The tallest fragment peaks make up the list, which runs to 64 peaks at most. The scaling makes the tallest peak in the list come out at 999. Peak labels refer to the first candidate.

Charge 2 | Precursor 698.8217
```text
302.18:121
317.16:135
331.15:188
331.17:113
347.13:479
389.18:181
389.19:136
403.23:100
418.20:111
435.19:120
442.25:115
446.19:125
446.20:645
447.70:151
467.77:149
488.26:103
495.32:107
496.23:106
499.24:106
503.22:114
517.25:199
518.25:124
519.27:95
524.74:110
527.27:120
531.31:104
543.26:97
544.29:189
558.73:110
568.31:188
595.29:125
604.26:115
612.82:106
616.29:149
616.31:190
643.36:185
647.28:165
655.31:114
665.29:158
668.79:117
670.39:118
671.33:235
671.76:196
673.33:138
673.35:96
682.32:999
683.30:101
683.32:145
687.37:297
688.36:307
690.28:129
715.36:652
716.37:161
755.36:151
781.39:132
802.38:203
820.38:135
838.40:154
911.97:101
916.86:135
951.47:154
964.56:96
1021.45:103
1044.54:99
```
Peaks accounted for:
y4 496.23
y5 +V 595.29
y6 +S 682.32
y7 +V 781.39
y8 +G 838.40
y9 +L 951.47
b3 +GC(cam)E 347.13
b4 +V 446.20
b6 +LG 616.31
b7 +V 715.36
b8 +S 802.38
y6-NH3 665.29
y8-H2O 820.38
a4 418.20
a5 531.31
y6 iso1 683.30
b7 iso1 716.37
Candidate: GC(cam)EVLGVSVDSQF
ID confidence: 0.99
Other contenders: n/a
Modifications: carbamidomethylation on C2
Chemical formula: C59H93N15O22S
Theoretical neutral mass: 1395.6340 Da
Mass error: -3.7 ppm
Share of listed intensity explained: 41%
Cleavages seen: 7 of 12
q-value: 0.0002
From protein: Peroxiredoxin-2 (PRDX2, P32119)
Residues: 69-81

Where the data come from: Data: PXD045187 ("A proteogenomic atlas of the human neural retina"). Species of origin: Homo sapiens. Digestion was done with chymotrypsin. Which instrument? timsTOF Pro 2. The fragment scans are low resolution (about ±0.5 m/z).